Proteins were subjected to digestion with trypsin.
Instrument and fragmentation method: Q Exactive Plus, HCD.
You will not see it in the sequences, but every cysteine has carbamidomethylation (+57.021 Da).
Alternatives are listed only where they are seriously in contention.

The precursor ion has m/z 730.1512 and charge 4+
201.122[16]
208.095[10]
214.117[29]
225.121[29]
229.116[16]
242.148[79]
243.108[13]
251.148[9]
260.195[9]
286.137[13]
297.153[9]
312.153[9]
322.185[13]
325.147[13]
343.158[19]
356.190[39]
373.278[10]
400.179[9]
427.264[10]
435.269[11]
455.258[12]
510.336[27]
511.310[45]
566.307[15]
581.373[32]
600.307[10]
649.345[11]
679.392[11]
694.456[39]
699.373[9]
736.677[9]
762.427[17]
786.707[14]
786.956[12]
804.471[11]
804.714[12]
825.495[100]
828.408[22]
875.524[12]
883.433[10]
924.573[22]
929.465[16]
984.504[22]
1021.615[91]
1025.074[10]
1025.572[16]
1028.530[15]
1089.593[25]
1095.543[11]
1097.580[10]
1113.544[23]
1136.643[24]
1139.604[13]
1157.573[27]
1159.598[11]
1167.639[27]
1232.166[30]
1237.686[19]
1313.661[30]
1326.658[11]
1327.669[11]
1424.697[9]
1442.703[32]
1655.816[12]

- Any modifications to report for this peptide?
  No, there is none to report.

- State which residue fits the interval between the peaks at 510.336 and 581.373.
  For a gap of 71.037, the match is alanine (A), with residue mass 71.037.

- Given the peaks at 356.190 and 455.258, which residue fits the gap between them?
  Taking the difference yields 99.068, in agreement with valine (V), residue mass 99.068.

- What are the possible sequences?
  IQNVEGVEVTRINDLTDPVMLAHLLK 99%

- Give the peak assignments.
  {"201.122": "int(VT)", "214.117": "int(NV)", "225.121": "b2-NH3", "229.116": "int(VE)", "242.148": "b2", "243.108": "int(QN)", "251.148": "int(HL)", "260.195": "y2", "286.137": "int(VEG)", "312.153": "int(DPV)", "322.185": "int(LAH)", "325.147": "int(NVE-H2O)", "343.158": "int(NVE)", "356.190": "b3", "373.278": "y3", "400.179": "int(NVEG)", "427.264": "a4", "435.269": "int(LAHL)", "455.258": "b4", "510.336": "y4", "511.310": "y9(2+)", "581.373": "y5", "649.345": "int(PVMLAH)", "694.456": "y6", "825.495": "y7", "1021.615": "y9", "1025.074": "y18(2+)", "1025.572": "y18(2+) iso1", "1089.593": "y19(2+)", "1136.643": "y10", "1167.639": "y21(2+)", "1232.166": "y22(2+)", "1237.686": "y11"}

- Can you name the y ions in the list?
  y2, y3, y4, y5, y6, y7, y9, y10, y11, y18, y19, y21 and y22.

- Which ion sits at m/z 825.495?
  m/z 825.495 corresponds to y7, i.e. the last 7 residues (MLAHLLK), charge 1+.

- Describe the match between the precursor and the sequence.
  The calculated value is m/z 730.1508, and the resulting error is +0.5 ppm.